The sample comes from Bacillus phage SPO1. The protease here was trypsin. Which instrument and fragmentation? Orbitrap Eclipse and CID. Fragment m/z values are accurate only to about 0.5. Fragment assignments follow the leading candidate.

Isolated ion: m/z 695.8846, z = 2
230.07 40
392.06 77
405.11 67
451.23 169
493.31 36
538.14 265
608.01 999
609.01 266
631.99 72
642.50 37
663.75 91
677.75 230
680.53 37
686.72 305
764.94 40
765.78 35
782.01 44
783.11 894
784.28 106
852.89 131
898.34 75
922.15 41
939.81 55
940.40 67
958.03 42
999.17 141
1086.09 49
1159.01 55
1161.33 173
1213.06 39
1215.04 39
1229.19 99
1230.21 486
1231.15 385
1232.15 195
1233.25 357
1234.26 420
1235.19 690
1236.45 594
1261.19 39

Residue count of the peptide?
It has 8 residues.

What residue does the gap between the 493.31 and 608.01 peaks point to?
A difference of 114.70 is observed; it matches aspartate (D), residue mass 115.03.

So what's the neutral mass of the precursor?
The expression (m/z − 1.00728) × 2 evaluates to 1389.755 Da.

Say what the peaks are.
| m/z | ion |
|---|---|
| 451.23 | y1 +K(+304.21) |
| 538.14 | y2 +S |
| 783.11 | y5 +SSA |
| 898.34 | y6 +D |
| 999.17 | y7 +T |
| 392.06 | b1 +(+304.21)-S |
| 493.31 | b2 +T |
| 608.01 | b3 +D |
| 782.01 | b5 +SS |
| 940.40 | b7 +AS |
| 922.15 | b7-H2O |
| 686.72 | parent-H2O^2 |
| 784.28 | y5 iso1 |

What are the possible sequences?
(+304.21)-STDSSASK(+304.21) [99%]